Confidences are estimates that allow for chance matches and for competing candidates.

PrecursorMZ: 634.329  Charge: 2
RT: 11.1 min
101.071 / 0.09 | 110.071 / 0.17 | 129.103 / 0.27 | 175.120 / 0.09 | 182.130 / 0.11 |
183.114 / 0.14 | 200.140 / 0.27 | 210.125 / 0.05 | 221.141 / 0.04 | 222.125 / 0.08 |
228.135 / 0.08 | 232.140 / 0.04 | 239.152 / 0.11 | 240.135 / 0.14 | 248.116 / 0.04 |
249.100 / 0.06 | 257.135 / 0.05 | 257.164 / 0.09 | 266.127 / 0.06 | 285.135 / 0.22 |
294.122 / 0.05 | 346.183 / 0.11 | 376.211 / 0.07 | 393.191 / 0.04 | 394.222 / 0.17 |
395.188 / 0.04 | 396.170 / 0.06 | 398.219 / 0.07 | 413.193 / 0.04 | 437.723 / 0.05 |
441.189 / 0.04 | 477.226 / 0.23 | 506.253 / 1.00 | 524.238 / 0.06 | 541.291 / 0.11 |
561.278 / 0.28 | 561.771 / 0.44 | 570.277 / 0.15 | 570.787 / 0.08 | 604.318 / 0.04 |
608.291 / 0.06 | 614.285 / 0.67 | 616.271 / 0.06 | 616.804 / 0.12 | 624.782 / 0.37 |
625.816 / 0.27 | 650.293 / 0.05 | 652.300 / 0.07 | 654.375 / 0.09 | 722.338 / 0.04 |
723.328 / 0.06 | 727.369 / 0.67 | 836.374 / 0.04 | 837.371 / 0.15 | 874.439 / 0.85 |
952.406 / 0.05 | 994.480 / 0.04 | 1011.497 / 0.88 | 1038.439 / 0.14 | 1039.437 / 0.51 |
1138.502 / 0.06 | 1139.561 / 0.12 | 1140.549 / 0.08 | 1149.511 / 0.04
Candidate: KQHFIHMNGR (0.99)
Formula: C55H86N20O13S
Calculated mass: 1266.6404 Da
From protein: Beta-ketoacyl-[acyl-carrier-protein] synthase III (fabH, A0A1M6ELZ2)
Fragment assignments: 101.07 imm. Q, 110.07 imm. H, 175.12 y1, 232.14 y2, 239.15 b2-H2O, 240.14 b2-NH3, 257.16 b2, 266.13 QH internal, 285.14 HF internal, 346.18 y3, 376.21 b3-H2O, 394.22 b3, 398.22 HFI internal, 413.19 QHF internal, 437.72 y7++, 477.23 y4, 506.25 y8++, 541.29 b4, 561.77 y9-NH3++, 570.28 y9++, 614.29 y5, 625.82 precursor-NH3++, 654.38 b5, 727.37 y6, 874.44 y7, 994.48 y8-NH3, 1011.50 y8, 1139.56 y9

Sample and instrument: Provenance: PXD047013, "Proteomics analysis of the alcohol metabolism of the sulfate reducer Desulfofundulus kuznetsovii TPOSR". The sample comes from Desulfofundulus sp. TPOSR. The proteins were cleaved with trypsin. The peptide ions were fragmented by HCD; the mass spectrometer was Orbitrap Exploris 480.